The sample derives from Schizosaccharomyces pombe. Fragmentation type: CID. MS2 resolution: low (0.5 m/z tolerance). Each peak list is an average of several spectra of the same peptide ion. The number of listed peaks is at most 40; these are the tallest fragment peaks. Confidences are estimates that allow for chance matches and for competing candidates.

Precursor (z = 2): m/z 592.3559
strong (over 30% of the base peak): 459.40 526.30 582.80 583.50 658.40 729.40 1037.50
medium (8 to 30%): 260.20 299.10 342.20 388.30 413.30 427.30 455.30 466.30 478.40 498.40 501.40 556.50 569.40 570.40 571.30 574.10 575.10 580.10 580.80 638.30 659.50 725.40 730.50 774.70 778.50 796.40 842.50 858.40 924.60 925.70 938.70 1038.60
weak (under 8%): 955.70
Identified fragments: 260.20 = y2 | 388.30 = y3 | 459.40 = y4 | 658.40 = y6 | 729.40 = y7 | 842.50 = y8 | 955.70 = y9 | 478.40 = y9++ | 342.20 = b3 | 455.30 = b4 | 526.30 = b5 | 725.40 = b7 | 796.40 = b8 | 924.60 = b9 | 1037.50 = b10 | 778.50 = b8-H2O | 427.30 = a4 | 583.50 = p-H2O++ | 659.50 = y6 isotope | 730.50 = y7 isotope | 925.70 = b9 isotope | 1038.60 = b10 isotope
Top candidate: LDLLAAQAQIK (very strong)
Calculated mass: 1182.6972 Da
Share of listed intensity explained: 66%
Organism: Schizosaccharomyces pombe
Order not shown by the fragments: L1-D2, A6-Q7